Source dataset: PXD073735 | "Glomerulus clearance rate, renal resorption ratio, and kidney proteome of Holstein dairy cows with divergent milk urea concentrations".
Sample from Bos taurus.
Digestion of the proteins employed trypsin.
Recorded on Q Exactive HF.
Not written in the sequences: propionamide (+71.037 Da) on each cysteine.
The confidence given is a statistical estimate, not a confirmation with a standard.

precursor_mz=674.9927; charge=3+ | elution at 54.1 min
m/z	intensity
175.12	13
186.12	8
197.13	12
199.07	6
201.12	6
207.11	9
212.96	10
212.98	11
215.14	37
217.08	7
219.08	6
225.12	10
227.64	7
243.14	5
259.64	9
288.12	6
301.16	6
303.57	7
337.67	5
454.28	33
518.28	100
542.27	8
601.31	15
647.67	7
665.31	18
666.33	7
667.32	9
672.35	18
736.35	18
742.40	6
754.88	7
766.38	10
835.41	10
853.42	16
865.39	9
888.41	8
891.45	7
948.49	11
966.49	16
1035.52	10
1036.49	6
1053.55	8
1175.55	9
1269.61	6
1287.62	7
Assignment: ELGFTHVSLSSEAM[Oxidation]PM[Oxidation]VR [fairly confident]
Modifications: oxidation on M14 and oxidation on M16
Chemical formula: C86H139N23O29S2
Monoisotopic mass: 2021.9550 Da
Mass error: +0.6 ppm
Intensity explained: 68%
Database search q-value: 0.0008
Ion assignments: 175.12 y1, 199.07 int(SE-H2O), 201.12 int(SL), 215.14 a2, 217.08 int(SE), 219.08 int(AM[Oxidation]), 225.12 b2-H2O, 227.64 y4-CH4SO++, 243.14 b2, 259.64 y4++, 288.12 int(SEA), 454.28 y4-CH4SO, 518.28 y4, 601.31 y5-CH4SO, 665.31 y5, 667.32 b6-H2O, 672.35 y6-CH4SO, 736.35 y6, 766.38 b7-H2O, 853.42 b8-H2O, 865.39 y7, 1053.55 b10-H2O, 1269.61 b12-H2O, 1287.62 b12